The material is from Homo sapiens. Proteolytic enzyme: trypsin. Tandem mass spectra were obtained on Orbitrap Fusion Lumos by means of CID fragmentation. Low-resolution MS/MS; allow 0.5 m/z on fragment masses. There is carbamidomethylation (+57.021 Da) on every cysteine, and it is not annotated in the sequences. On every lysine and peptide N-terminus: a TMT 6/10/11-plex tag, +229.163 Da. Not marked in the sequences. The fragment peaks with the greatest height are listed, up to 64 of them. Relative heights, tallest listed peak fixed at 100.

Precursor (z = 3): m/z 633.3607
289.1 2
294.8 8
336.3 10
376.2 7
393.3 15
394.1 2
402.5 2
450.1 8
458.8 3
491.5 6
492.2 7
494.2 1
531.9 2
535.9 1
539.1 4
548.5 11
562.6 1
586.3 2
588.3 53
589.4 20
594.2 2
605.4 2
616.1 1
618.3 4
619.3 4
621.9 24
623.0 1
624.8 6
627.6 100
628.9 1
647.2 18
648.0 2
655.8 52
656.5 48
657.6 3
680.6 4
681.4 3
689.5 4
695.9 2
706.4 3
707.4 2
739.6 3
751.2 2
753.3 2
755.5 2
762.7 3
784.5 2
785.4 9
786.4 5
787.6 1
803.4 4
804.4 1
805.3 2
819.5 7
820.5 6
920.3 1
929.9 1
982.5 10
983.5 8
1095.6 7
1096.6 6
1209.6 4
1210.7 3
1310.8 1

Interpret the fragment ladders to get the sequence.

A neutral mass of 1897.060 Da follows from the precursor at m/z 633.3607 with charge 3+.

y series from the C-terminal end, starting value H2O + H+ (19.018):
y1 376.2: +357.2 = K(+229.16)
y3 588.3: +212.1 = possibly D + P, or L/I + V
y4 689.5: +101.2 = T
y5 803.4: +113.9 = N
Last y -> MH+ (whole peptide): 1094.7 = a gap (residues unknown)

From the N-terminus, the b series, with one proton (1.007) as its origin:
b1 393.3: +392.3 = Y with the terminal +229.16
b2 492.2: +98.9 = V
b4 706.4: +214.2 = possibly D + V, or L/I + T
b5 819.5: +113.1 = L/I
b6 982.5: +163.0 = Y
b7 1095.6: +113.1 = L/I
b8 1209.6: +114.0 = N

Reading, N- to C-terminus: YV[gap 214.2]LYLNT[gap 212.1]K (unresolved stretches are given as masses). L is written for L/I.

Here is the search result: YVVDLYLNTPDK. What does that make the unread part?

214.2 Da is VD, whose residues add up to 214.095.
212.1 Da is PD, whose residues add up to 212.080.
The peptide's calculated mass is 1897.060 Da.

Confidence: 99%
Fragment ions: 376.2 (y1 +K); 588.3 (y3 +PD); 294.8 (y3 2+); 689.5 (y4 +T); 803.4 (y5 +N); 458.8 (y6 2+ +L); 393.3 (b1 +Y); 492.2 (b2 +V); 706.4 (b4 +VD); 819.5 (b5 +L); 982.5 (b6 +Y); 1095.6 (b7 +L); 548.5 (b7 2+); 1209.6 (b8 +N); 605.4 (b8 2+); 655.8 (b9 2+ +T); 336.3 (y4-H2O 2+); 785.4 (y5-H2O); 647.2 (b9-H2O 2+ or b9-NH3 2+); 627.6 (p-H2O 3+); 589.4 (y3 M+1); 804.4 (y5 M+1); 983.5 (b6 M+1); 1096.6 (b7 M+1); 1210.7 (b8 M+1)